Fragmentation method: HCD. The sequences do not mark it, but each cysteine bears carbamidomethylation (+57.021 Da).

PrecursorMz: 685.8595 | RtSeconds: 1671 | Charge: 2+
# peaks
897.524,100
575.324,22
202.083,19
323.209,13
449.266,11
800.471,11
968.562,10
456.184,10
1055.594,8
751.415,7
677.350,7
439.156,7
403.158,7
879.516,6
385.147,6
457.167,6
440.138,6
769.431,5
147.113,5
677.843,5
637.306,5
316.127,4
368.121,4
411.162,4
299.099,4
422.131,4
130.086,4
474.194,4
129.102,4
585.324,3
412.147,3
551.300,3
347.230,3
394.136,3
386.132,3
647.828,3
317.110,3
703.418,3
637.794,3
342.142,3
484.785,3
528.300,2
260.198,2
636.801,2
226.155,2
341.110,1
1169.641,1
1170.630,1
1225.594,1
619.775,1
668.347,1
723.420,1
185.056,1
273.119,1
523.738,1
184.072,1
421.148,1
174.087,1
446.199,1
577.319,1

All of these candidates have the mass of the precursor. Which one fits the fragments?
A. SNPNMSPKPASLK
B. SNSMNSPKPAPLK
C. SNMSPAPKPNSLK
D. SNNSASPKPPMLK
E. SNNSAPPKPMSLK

E, sequence SNNSAPPKPMSLK.

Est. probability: 0.99
What each peak is: y8+ = 897.52 | y5+ = 575.32 | b2+ = 202.08 | int PPK = 323.21 | y8++ = 449.27 | y7+ = 800.47 | y9+ = 968.56 | b5-H2O+ = 456.18 | y10+ = 1055.59 | precursor-NH3++ = 677.35 | b4+ = 403.16 | y8-H2O+ = 879.52 | b4-H2O+ = 385.15 | b5-NH3+ = 457.17 | y1+ = 147.11 | b3+ = 316.13 | b3-NH3+ = 299.10 | y1-NH3+ = 130.09 | b5+ = 474.19 | y1-H2O+ = 129.10 | y11++ = 585.32 | int PPKPM = 551.30 | y3+ = 347.23 | b4-NH3+ = 386.13 | y6+ = 703.42 | y9++ = 484.79 | y10++ = 528.30 | y2+ = 260.20 | int PK = 226.16 | y11+ = 1169.64 | b2-NH3+ = 185.06 | int NSA = 273.12 | b2-H2O+ = 184.07 | a2+ = 174.09 | a5+ = 446.20